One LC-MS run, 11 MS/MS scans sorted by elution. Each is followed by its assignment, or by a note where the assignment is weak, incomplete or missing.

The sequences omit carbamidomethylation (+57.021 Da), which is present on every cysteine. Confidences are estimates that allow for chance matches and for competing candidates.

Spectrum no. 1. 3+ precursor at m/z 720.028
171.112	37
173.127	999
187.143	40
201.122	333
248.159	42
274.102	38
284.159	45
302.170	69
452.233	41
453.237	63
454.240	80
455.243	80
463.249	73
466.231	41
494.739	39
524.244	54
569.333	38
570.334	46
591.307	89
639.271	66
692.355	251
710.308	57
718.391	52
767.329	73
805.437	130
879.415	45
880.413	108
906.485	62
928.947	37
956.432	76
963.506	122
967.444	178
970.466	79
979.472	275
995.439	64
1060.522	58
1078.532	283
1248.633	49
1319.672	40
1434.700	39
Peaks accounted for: no assignments
Peptide matches: not identified

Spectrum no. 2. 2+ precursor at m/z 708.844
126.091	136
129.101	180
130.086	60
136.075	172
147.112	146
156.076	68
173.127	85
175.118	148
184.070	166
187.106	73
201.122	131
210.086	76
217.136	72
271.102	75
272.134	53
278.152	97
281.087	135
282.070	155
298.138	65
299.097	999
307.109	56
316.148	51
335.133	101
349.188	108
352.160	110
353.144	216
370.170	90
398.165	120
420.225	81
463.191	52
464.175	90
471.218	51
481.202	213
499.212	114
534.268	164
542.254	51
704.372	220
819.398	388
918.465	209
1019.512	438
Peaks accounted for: no assignments
Peptide matches: no peptide assigned

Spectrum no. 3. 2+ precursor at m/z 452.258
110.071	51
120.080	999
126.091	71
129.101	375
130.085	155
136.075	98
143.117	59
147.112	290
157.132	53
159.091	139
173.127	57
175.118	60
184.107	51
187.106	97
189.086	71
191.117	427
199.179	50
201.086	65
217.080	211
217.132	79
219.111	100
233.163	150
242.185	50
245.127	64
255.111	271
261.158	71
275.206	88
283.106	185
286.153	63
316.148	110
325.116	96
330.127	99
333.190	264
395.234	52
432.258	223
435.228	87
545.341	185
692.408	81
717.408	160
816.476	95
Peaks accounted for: 147.112: y1 +K, 333.190: y2 +W, 432.258: y3 +V, 545.341: y4 +I, 692.408: y5 +F, 395.234: y6 2+ +P, 129.101: y1-H2O, 130.085: y1-NH3, 184.107: a2, 217.132: int. PF-CO, 233.163: int. FI-CO, 245.127: int. PF, 261.158: int. FI, 286.153: int. VW, 120.080: imm(F), 159.091: imm(W)
Peptide matches: {"NPFIVWK": "98%"}
Monoisotopic mass: 902.5014 Da

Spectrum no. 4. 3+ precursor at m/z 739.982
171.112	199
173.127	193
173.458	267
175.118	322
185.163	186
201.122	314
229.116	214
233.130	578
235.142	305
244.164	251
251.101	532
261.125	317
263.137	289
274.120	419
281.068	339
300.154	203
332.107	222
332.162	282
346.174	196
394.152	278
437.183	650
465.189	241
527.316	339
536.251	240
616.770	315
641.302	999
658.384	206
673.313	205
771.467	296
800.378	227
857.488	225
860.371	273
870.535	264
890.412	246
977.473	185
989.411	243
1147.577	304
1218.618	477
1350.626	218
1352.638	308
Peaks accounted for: 673.313: y5, 890.412: y15 2+, 251.101: a2
Peptide matches: {"DYCGYGTQEDKEVTDYFK": "60%"}

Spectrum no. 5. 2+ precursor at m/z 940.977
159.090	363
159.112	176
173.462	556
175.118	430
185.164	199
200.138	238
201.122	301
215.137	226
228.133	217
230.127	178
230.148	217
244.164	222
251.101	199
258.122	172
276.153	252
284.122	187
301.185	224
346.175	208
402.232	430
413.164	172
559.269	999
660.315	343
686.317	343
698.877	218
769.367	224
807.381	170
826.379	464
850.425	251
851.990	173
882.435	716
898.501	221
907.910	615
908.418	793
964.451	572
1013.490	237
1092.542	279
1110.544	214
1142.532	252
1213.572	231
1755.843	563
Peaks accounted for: no assignments
Peptide matches: no confident match
Part of the spectrum fits: YSISNTAEYGDYITGPK/2 at m/z 939.94, with 244.164: y2, 251.101: b2, 301.185: y3, 402.232: y4, 850.425: y8, 1013.490: y9, 1142.532: y10, 1213.572: y11

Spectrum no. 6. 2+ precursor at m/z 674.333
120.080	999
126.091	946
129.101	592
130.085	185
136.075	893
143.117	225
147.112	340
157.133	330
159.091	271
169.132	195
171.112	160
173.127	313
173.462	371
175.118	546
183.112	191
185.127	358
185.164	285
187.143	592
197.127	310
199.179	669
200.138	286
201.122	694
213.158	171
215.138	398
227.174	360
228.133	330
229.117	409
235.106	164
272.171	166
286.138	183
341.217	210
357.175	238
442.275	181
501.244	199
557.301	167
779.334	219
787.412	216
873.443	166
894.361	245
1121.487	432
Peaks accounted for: no assignments
Peptide matches: unknown

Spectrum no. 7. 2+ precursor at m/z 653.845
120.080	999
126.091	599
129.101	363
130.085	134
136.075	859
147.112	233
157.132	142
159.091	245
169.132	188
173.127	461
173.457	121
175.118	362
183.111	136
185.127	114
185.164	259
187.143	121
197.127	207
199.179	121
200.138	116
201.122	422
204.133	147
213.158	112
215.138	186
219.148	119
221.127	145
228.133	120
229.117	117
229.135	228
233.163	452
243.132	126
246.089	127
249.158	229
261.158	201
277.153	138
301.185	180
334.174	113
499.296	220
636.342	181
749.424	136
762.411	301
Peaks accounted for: 147.112: y1 +K, 261.158: y2 +N, 762.411: y7, 201.122: b2 +SL, 129.101: y1-H2O, 130.085: y1-NH3, 183.111: b2-H2O, 173.127: a2, 120.080: imm(F)
Peptide matches: {"SLMNVPFVTGNK": "55%"}

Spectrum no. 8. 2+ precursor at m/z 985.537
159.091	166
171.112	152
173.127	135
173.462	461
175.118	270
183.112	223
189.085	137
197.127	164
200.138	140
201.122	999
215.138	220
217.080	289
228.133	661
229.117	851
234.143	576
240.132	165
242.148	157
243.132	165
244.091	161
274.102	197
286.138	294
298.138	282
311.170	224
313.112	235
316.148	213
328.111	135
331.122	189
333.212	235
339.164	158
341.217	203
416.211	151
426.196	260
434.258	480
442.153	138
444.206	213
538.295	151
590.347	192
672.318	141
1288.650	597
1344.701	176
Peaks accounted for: no assignments
Peptide matches: unidentified
Part of the spectrum fits: VESEGGLIETWNSQHPELQCAGVTVSK/3 at m/z 985.81, with 229.117: b2, 234.143: y2, 316.148: b3, 333.212: y3, 434.258: y4, 590.347: y6, 672.318: b7, 1288.650: y12

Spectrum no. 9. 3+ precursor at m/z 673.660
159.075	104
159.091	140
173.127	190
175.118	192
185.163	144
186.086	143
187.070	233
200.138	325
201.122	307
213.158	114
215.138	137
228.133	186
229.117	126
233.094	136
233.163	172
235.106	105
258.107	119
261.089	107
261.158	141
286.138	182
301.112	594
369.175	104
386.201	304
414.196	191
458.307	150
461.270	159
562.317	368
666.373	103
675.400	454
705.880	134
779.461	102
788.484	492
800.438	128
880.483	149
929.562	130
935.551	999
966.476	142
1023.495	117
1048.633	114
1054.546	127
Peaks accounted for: 666.373: y5, 779.461: y6 +L, 261.089: b2 +ME, 233.094: a2
Peptide matches: {"MECVMESPYILIYDKK": "55%"}

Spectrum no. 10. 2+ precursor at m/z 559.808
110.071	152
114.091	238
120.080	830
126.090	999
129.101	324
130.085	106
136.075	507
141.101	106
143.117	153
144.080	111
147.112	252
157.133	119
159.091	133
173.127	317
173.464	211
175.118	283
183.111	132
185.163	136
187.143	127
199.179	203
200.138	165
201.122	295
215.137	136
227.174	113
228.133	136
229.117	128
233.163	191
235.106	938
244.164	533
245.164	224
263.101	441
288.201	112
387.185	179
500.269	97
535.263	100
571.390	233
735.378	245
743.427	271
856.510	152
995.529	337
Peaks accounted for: 147.112: y1 +K, 244.164: y2 +P, 743.427: y7, 856.510: y8 +L, 263.101: b2 +DF, 129.101: y1-H2O, 130.085: y1-NH3, 235.106: a2, 387.185: int. LGTD, 120.080: imm(F)
Peptide matches: {"DFLGTDIIPK": "80%"}

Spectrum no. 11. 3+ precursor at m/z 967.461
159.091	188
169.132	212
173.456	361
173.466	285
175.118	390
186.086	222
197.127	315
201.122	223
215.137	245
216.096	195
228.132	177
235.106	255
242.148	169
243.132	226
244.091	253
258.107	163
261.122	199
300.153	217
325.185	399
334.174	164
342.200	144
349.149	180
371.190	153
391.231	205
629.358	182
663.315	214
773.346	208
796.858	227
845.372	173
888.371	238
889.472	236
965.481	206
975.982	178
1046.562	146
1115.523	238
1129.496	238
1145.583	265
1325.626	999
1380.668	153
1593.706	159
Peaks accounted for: no assignments
Peptide matches: not identified

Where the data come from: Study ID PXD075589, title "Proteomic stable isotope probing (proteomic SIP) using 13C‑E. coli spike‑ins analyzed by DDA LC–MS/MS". The sample: organism: mouse gut microbiome with Escherichia coli spike-in; material: feces peptides spiked with E. coli peptides; treatment: 13C-labeled E. coli peptide spike-in; dose: 50 atom% 13C. The protease here was trypsin. MS instrument: Orbitrap Fusion | fragmentation: HCD.